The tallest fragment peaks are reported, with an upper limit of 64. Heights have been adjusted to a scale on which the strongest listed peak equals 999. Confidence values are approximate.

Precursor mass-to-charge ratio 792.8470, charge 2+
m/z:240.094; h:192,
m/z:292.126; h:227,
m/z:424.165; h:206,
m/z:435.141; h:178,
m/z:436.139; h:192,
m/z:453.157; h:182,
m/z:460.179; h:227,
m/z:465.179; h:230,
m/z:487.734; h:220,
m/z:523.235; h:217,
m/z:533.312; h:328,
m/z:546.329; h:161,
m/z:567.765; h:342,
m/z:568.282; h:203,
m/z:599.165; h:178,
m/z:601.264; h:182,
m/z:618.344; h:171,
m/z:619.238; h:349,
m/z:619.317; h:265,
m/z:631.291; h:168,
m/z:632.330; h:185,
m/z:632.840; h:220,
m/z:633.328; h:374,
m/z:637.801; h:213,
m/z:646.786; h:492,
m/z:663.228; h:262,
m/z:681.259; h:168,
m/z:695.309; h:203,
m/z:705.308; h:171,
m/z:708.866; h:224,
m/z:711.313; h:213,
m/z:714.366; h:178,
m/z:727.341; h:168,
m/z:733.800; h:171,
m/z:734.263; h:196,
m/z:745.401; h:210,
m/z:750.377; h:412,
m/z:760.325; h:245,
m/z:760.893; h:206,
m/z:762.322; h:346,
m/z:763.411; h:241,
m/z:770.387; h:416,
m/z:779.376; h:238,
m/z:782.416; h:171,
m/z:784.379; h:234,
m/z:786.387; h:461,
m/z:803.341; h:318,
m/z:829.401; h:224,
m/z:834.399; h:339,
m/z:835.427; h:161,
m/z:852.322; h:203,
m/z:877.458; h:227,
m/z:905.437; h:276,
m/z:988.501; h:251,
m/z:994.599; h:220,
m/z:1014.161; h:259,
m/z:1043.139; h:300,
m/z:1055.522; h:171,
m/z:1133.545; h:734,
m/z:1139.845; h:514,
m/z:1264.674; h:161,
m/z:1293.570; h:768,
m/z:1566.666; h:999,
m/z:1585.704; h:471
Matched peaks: 533.312 -> y4; 834.399 -> y7 +DAD; 905.437 -> y8 +A; 1133.545 -> y10 +PM; 1293.570 -> y11 +C(cam); 292.126 -> b2 +QY; 435.141 -> b3-NH3; 663.228 -> b5-NH3; 734.263 -> b6-NH3; 424.165 -> a3
Best candidate: QYC(cam)PMADADWLSK [90%]
Calculated monoisotopic mass: 1583.6749 Da
Bond coverage: 5 of 12
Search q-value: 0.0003
Taxon: Flavobacterium johnsoniae
Measured neutral mass: 1583.679 Da

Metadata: Taxon: Flavobacterium johnsoniae. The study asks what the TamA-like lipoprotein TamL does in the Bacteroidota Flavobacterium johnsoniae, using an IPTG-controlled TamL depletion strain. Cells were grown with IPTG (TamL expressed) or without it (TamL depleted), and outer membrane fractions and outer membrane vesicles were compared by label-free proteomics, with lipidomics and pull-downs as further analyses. Sample details: medium: CYE medium. Proteins were cut into peptides with trypsin. Recorded on timsTOF Pro.